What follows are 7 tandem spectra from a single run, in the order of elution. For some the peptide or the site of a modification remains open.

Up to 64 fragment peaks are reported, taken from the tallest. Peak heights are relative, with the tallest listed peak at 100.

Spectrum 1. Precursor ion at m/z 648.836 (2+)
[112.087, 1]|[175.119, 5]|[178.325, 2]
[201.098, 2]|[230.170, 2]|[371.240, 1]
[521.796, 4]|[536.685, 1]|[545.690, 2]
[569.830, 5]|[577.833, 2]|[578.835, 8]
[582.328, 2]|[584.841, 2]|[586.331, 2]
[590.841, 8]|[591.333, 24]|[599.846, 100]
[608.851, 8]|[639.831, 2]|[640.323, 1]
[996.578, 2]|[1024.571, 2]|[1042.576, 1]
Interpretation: (+229.16)-T(+79.97)GSRGASPVR
Match confidence: 45%
Also possible: (+229.16)-TGS(+79.97)RGASPVR (confidence 35%); (+229.16)-TGSRGAS(+79.97)PVR (confidence 10%)
Too few site-determining ions to place the modification firmly.
Identified fragments under the best match:
- y1, 175.119
- y3, 371.240
- y6, 586.331
- b9-H3PO4, 1024.571
- parent-H3PO4^2+, 599.846
- parent-H2O^2+, 639.831
- parent-NH3^2+, 640.323
- immonium R-NH3, 112.087
- tag ion, 230.170

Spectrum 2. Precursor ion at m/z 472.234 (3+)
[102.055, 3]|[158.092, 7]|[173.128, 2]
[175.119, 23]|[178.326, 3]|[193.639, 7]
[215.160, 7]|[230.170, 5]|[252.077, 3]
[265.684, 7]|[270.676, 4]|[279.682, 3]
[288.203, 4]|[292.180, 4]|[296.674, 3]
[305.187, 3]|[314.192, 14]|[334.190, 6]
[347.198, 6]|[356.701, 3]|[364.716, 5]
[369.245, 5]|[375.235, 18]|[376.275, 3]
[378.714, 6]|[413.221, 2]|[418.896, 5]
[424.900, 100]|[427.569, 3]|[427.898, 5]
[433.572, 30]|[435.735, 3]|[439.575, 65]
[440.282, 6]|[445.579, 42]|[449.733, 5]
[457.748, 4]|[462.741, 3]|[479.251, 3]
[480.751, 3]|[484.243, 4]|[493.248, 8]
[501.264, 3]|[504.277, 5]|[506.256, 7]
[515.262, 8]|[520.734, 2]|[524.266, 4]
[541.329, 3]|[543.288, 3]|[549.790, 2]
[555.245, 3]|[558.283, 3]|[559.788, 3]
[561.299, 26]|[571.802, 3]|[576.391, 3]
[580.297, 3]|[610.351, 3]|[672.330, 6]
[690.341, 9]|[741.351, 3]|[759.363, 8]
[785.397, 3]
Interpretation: (+229.16)-RATS(+79.97)EGESLR
Match confidence: 95%
Also possible: none found
Molecular formula: C51[13C]4H97N17[15N]O23P | From protein: Striated muscle-specific serine/threonine-protein kinase (Speg, Q62407)
Identified fragments:
- y1, 175.119
- y2, 288.203
- y3, 375.235
- y4, 504.277
- y5, 561.299
- y6, 690.341
- b1^2+, 193.639
- b3^2+, 279.682
- b7^2+, 520.734
- y1-NH3, 158.092
- y5-H2O, 543.288
- y6-H2O, 672.330
- y7-H3PO4, 759.363
- b2-NH3, 440.282
- b3-NH3, 541.329
- b3-H2O^2+, 270.676
- b4-H3PO4^2+, 314.192
- b5-H3PO4^2+, 378.714
- b8-H3PO4^2+, 515.262
- b8-H2O^2+, 555.245
- b9-H3PO4^2+, 571.802
- parent-H3PO4^3+, 439.575
- immonium E, 102.055
- tag ion, 230.170

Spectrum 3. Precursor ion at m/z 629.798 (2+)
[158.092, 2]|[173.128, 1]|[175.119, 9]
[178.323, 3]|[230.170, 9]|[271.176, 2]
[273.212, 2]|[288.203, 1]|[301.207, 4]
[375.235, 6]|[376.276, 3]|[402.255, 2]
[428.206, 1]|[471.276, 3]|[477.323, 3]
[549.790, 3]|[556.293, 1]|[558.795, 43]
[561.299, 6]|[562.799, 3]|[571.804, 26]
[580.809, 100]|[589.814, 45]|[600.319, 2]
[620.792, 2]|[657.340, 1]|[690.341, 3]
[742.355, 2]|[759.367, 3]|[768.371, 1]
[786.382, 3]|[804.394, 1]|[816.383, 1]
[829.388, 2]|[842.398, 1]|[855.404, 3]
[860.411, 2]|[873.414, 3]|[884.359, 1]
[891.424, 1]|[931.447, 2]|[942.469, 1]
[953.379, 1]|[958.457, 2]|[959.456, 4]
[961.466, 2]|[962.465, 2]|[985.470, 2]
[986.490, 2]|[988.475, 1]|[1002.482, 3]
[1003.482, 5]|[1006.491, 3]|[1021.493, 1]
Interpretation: (+229.16)-ATS(+79.97)EGESLR
Match confidence: 99%
Also possible: none found
Molecular formula: C45[13C]4H85N13[15N]O22P | From protein: Striated muscle-specific serine/threonine-protein kinase (Speg, Q62407)
Identified fragments:
- y1, 175.119
- y2, 288.203
- y3, 375.235
- y5, 561.299
- y6, 690.341
- b1, 301.207
- b2, 402.255
- b6, 884.359
- y1-NH3, 158.092
- y2-NH3, 271.176
- y7-H3PO4, 759.367
- y8-H3PO4, 860.411
- b3-H3PO4, 471.276
- b4-H3PO4, 600.319
- b5-H3PO4, 657.340
- b6-H3PO4, 786.382
- b7-H3PO4, 873.414
- b7-H2O, 953.379
- b8-H3PO4, 986.490
- a1, 273.212
- parent-H3PO4^2+, 580.809
- parent-H2O^2+, 620.792
- tag ion, 230.170

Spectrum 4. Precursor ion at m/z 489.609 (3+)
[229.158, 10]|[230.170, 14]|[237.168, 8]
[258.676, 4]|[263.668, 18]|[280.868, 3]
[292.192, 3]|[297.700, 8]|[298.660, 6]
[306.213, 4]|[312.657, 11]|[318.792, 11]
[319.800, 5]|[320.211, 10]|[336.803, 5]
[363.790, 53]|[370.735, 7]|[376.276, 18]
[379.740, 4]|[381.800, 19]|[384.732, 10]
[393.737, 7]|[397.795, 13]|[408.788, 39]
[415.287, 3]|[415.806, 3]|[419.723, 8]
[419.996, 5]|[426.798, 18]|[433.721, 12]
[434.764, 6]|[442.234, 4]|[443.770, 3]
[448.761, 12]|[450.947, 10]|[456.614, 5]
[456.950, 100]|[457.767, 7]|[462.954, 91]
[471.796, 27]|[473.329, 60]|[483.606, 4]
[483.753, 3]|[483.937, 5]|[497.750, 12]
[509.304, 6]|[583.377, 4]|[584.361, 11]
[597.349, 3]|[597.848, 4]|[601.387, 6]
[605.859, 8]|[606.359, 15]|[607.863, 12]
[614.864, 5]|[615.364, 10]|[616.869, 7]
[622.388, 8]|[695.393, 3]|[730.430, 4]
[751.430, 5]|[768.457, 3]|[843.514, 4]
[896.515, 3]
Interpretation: (+229.16)-ARS(+79.97)LEQPK(+229.16)
Match confidence: 99%
Also possible: none found
Molecular formula: C55[13C]8H110N15[15N]2O20P | From protein: Striated muscle-specific serine/threonine-protein kinase (Speg, Q62407)
Identified fragments:
- y1, 376.276
- y2, 473.329
- y2^2+, 237.168
- y3, 601.387
- y4, 730.430
- y5, 843.514
- b2^2+, 229.158
- b3^2+, 312.657
- b5^2+, 433.721
- b6^2+, 497.750
- y3-H2O, 583.377
- y3-NH3, 584.361
- b3-H3PO4^2+, 263.668
- b4-H3PO4^2+, 320.211
- b5-H3PO4, 768.457
- b5-H3PO4^2+, 384.732
- b6-H3PO4, 896.515
- b6-H3PO4^2+, 448.761
- parent-H3PO4^3+, 456.950
- parent-H2O^3+, 483.606
- parent-NH3^3+, 483.937
- tag ion, 230.170

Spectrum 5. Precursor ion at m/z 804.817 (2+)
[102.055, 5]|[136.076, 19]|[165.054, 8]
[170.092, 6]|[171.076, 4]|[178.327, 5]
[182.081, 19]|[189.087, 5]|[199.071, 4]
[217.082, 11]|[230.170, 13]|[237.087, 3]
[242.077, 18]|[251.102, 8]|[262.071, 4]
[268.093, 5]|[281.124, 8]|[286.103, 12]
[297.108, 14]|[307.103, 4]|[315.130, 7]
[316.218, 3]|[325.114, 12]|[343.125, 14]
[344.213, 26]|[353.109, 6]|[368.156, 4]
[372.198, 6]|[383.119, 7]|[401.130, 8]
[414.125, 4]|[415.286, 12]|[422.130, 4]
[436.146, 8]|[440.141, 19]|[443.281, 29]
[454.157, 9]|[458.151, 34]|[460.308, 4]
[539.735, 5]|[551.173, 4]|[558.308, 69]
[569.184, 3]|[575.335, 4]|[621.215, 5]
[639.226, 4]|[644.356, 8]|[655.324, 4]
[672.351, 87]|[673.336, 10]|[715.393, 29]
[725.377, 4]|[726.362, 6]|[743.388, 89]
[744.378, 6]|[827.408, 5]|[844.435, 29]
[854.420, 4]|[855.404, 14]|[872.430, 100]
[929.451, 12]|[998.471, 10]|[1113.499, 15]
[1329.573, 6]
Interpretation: (+229.16)-NVDNAEGS(+79.97)DTDY
Match confidence: 90%
Also possible: (+229.16)-NVDNAEGSDT(+79.97)DY (confidence 5%)
Too few site-determining ions to place the modification firmly.
Molecular formula: C59[13C]4H95N15[15N]O31P | From protein: HECT-type E3 ubiquitin transferase (Herc1, E9PZP8)
Identified fragments under the best match:
- y1, 182.081
- y2, 297.108
- b1, 344.213
- b2, 443.281
- b3, 558.308
- b4, 672.351
- b5, 743.388
- b6, 872.430
- b7, 929.451
- y6-H3PO4, 639.226
- b4-NH3, 655.324
- b5-H2O, 725.377
- b5-NH3, 726.362
- b6-H2O, 854.420
- b6-NH3, 855.404
- b8-H3PO4, 998.471
- b9-H3PO4, 1113.499
- b11-H3PO4, 1329.573
- a1, 316.218
- a2, 415.286
- a4, 644.356
- a5, 715.393
- a6, 844.435
- internal DT-CO, 189.087
- internal DT-H2O, 199.071
- internal DT, 217.082
- internal NAE, 315.130
- immonium E, 102.055
- immonium Y, 136.076
- tag ion, 230.170

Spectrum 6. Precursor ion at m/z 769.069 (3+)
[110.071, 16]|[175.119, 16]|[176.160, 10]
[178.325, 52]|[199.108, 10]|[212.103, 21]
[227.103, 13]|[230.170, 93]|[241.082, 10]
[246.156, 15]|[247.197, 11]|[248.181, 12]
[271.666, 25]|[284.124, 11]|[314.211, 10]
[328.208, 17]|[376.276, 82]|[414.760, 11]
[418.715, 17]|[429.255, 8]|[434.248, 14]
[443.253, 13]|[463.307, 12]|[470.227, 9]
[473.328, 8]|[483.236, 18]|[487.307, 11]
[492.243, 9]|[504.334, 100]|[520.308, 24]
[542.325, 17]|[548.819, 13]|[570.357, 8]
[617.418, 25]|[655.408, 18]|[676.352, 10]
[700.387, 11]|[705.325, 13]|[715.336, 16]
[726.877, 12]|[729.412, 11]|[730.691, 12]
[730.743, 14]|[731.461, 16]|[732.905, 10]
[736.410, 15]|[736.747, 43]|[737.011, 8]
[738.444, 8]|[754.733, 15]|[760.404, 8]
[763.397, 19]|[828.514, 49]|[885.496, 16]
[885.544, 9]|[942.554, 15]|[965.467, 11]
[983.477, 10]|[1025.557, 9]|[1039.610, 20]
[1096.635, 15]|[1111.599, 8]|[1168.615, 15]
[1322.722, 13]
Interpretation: (+229.16)-RSS(+79.97)ITEPEGPGGPNIQK(+229.16)
Match confidence: 65%
Also possible: (+229.16)-RS(+79.97)SITEPEGPGGPNIQK(+229.16) (confidence 30%)
Too few site-determining ions to place the modification firmly.
From protein: Apoptosis-stimulating of p53 protein 1 (Ppp1r13b, Q62415)
Identified fragments under the best match:
- y1, 376.276
- y2, 504.334
- y3, 617.418
- y4, 731.461
- y5, 828.514
- y5^2+, 414.760
- y6, 885.544
- y7, 942.554
- y8, 1039.610
- y8^2+, 520.308
- y9, 1096.635
- y9^2+, 548.819
- y11, 1322.722
- b6, 983.477
- b6^2+, 492.243
- b16^2+, 965.467
- y2-NH3, 487.307
- b3-H3PO4, 542.325
- b3-H3PO4^2+, 271.666
- b4-H3PO4, 655.408
- b4-H3PO4^2+, 328.208
- b5-H2O^2+, 418.715
- b6-H3PO4, 885.496
- b6-H3PO4^2+, 443.253
- b6-H2O^2+, 483.236
- b8-H3PO4, 1111.599
- b9-H3PO4, 1168.615
- parent-H3PO4^3+, 736.410
- parent-NH3^3+, 763.397
- internal EP-CO, 199.108
- internal PN, 212.103
- internal EP, 227.103
- internal PEG, 284.124
- tag ion, 230.170

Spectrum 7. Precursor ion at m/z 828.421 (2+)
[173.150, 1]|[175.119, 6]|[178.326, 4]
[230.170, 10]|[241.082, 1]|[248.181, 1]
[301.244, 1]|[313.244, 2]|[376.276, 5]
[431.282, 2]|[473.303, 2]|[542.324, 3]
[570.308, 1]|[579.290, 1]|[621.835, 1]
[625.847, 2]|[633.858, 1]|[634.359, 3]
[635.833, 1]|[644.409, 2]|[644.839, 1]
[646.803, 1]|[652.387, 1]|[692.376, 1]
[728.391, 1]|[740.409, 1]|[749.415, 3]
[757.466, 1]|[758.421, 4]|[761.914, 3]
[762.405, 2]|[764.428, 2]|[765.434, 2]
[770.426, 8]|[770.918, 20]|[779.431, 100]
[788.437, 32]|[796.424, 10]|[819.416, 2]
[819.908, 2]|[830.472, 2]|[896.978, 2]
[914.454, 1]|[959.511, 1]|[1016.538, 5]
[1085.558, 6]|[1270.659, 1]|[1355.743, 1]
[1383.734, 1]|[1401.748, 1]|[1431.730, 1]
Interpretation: (+229.16)-SRS(+79.97)GEGEVSGLLR
Match confidence: 98%
Also possible: none found
Molecular formula: C62[13C]4H116N20[15N]O26P | From protein: Transcription intermediary factor 1-beta (Trim28, Q62318)
Identified fragments:
- y1, 175.119
- y6, 644.409
- y8, 830.472
- y9, 959.511
- y10, 1016.538
- b2, 473.303
- y11-H3PO4, 1085.558
- b3-H3PO4, 542.324
- b5-H3PO4, 728.391
- b7-H3PO4, 914.454
- b10-H3PO4^2+, 579.290
- b11-H3PO4, 1270.659
- b11-H3PO4^2+, 635.833
- b12-H3PO4, 1383.734
- b12-H3PO4^2+, 692.376
- parent-H3PO4^2+, 779.431
- parent-H2O^2+, 819.416
- parent-NH3^2+, 819.908
- tag ion, 230.170

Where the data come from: The sample under study is from Mus musculus. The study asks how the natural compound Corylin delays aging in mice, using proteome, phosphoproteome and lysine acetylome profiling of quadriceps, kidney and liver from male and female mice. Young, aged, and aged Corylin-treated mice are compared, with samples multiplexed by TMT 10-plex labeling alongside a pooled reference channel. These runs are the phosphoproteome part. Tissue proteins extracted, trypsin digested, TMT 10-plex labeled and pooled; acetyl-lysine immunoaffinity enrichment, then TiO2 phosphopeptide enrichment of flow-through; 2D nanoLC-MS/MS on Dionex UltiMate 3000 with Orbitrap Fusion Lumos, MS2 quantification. Recorded for this sample: strain: C57BL/6J; material: quadriceps muscle; extract: TiO2 phosphopeptide enrichment (acetyl-lysine flow-through); sex: male; mixed groups: young, aged, aged + Corylin, pooled reference. The sample was digested using trypsin. The instrument used was Orbitrap Fusion Lumos.